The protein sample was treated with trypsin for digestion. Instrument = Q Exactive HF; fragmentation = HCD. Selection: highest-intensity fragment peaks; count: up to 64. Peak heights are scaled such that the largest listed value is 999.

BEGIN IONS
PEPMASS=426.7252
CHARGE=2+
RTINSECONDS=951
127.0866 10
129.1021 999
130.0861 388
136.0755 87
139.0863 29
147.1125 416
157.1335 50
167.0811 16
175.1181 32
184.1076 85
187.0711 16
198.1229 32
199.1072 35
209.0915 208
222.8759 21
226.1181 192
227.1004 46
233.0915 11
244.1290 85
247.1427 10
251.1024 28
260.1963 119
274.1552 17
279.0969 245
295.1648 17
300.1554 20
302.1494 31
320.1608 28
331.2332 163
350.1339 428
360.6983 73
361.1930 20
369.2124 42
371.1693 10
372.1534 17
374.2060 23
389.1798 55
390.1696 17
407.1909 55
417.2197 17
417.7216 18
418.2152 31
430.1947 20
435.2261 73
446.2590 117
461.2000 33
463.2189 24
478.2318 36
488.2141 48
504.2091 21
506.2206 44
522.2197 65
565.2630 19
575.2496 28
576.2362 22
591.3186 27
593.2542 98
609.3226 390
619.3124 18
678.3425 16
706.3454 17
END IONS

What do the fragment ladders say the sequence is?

The uncharged mass of the precursor at m/z 426.7252 (2+) is 851.436 Da.

y ions in order from the C-terminus, measured from water plus a proton (19.018):
y1 147.1125: +128.0947 = K
y2 260.1963: +113.0838 = L/I
y3 331.2332: +71.0369 = A
y4 446.2590: +115.0258 = D
y5 609.3226: +163.0636 = Y
MH+ - last y ion: 243.12 = tentatively D + K, or G + W, or R + S, order unknown

Stepping through the b ions from the N-terminus, beginning from a proton (1.007):
b2 244.1290: +243.1217 = tentatively D + K, or R + S, order unknown
b3 407.1909: +163.0619 = Y
b4 522.2197: +115.0288 = D
b5 593.2542: +71.0345 = A
b6 706.3454: +113.0912 = L/I
Last b ion to MH+ minus water: 128.09 = K

Partial sequence: [gap 243.1217]YDALK. L stands for leucine or isoleucine, which have the same mass.

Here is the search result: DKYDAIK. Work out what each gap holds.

- DK: calculated 243.122, observed 243.1217
The whole peptide comes to 851.439 Da, against 851.436 measured.

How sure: 99%
Peaks accounted for:
- y1, 147.11
- y2, 260.20
- y3, 331.23
- y4, 446.26
- y5, 609.32
- y6(2+), 369.21
- b2, 244.13
- b3, 407.19
- b4, 522.22
- b5, 593.25
- b6, 706.35
- y1-H2O, 129.10
- y1-NH3, 130.09
- y5-H2O, 591.32
- y6-NH3(2+), 360.70
- b2-H2O, 226.12
- b2-NH3, 227.10
- b3-H2O, 389.18
- b3-NH3, 390.17
- b4-H2O, 504.21
- b5-H2O, 575.25
- a5, 565.26
- a6, 678.34
- precursor-H2O(2+), 417.72
- precursor-NH3(2+), 418.22
- int. DA, 187.07
- int. YD-CO, 251.10
- int. YD, 279.10
- int. DAI, 300.16
- int. YDA, 350.13
- int. YDAI, 463.22
- int. KYDA, 478.23
- immonium Y, 136.08